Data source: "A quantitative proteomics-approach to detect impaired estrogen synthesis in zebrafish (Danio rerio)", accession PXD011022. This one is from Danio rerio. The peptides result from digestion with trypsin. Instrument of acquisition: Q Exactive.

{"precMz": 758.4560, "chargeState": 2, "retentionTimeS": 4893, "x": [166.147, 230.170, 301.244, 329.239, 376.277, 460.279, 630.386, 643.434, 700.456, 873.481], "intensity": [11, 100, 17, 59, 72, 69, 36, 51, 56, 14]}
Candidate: [+229.1629]-VMLGWGPGIK[+229.1629] 99%
Modified residues: a TMT 6/10/11-plex tag on the N-terminus and a TMT 6/10/11-plex tag on K10
Theoretical neutral mass: 1514.9049 Da
Mass error: -4.9 ppm
Explained intensity: 98%
Bond coverage: 6 of 9
Source protein: Glutathione S-transferase 3, mitochondrial (mgst3a, Q7ZUH8)
Position in protein: 135-144
Organism: Danio rerio
Observed mass: 1514.897 Da
Residues whose order the peaks leave open: L3-G4, P7-I9
Annotated peaks: tag ion at 230.170, a1 at 301.244, b1 at 329.239, y1 at 376.277, b2 at 460.279, b4 at 630.386, y4 at 643.434, y5 at 700.456, b6 at 873.481